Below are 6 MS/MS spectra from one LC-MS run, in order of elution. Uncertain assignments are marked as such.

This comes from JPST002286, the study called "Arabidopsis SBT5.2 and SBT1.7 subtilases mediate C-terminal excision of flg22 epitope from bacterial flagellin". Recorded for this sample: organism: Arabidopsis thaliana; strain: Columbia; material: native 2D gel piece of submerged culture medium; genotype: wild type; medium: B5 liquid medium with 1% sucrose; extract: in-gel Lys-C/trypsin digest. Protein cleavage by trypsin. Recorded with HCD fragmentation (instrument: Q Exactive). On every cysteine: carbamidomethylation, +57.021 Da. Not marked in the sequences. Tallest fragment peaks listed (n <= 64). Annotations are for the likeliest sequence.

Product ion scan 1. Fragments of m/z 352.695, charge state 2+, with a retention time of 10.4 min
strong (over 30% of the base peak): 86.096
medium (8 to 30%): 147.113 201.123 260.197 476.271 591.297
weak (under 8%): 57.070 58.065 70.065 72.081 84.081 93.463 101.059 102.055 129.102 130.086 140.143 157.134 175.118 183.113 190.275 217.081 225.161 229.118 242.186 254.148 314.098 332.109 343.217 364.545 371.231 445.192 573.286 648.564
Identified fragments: no ion series assigned
Assignment: not identified

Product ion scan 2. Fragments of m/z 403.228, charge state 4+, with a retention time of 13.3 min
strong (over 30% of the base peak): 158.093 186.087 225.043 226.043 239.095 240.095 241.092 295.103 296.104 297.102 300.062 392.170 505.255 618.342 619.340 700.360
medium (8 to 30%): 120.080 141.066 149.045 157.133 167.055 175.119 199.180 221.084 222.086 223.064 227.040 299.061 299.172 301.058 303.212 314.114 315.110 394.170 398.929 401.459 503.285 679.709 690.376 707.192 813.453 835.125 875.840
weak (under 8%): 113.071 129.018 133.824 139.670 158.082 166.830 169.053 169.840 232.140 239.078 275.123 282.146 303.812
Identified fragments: no ion series assigned
Assignment: unknown

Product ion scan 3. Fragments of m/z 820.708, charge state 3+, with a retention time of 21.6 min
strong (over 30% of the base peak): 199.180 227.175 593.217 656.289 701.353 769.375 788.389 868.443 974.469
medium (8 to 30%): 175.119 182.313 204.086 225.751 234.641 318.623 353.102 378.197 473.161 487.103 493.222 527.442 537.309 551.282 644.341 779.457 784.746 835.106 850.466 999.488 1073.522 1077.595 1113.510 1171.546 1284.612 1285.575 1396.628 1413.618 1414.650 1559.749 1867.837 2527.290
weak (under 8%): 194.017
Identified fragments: no ion series assigned
Assignment: no peptide assigned

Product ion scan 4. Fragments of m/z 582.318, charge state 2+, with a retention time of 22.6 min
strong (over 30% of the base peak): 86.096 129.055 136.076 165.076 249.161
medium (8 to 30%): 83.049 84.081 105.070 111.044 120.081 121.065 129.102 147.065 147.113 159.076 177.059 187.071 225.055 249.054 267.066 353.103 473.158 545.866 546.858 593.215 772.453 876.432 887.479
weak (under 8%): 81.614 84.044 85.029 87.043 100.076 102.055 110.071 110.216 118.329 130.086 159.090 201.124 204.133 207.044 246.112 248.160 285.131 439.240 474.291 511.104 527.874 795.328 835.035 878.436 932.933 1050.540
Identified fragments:
86.096 → immonium L/I
136.076 → immonium Y
249.161 → a2+
887.479 → y8+
147.113 → y1+
84.081 → immonium K-NH3
129.102 → y1-H2O+
772.453 → y7+
474.291 → y4+
130.086 → y1-NH3+
1050.540 → y9+
Assignment: IYDANIDVLK
Match probability: 0.90
PTMs: none | Calculated monoisotopic mass: 1162.6234 Da

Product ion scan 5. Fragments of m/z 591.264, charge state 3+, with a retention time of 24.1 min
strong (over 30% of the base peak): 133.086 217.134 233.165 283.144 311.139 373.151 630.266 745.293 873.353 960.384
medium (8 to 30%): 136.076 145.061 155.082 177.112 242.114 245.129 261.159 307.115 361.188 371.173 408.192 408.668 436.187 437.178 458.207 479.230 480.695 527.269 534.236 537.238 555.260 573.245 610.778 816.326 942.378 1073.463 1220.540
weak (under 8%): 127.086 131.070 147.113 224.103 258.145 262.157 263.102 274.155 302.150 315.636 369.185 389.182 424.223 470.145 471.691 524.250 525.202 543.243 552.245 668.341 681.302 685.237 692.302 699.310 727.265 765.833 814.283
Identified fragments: no ion series assigned
Assignment: no peptide assigned

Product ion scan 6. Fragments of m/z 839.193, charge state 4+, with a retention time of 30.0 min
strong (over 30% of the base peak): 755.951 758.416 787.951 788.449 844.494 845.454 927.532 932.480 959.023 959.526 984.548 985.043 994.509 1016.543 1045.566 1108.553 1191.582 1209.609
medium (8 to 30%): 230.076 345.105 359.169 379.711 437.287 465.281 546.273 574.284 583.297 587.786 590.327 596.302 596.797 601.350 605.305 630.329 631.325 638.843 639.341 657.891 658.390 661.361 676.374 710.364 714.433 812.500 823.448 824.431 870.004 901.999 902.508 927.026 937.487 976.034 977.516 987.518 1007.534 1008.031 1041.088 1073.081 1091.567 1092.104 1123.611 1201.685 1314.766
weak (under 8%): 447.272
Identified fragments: no ion series assigned
Assignment: none found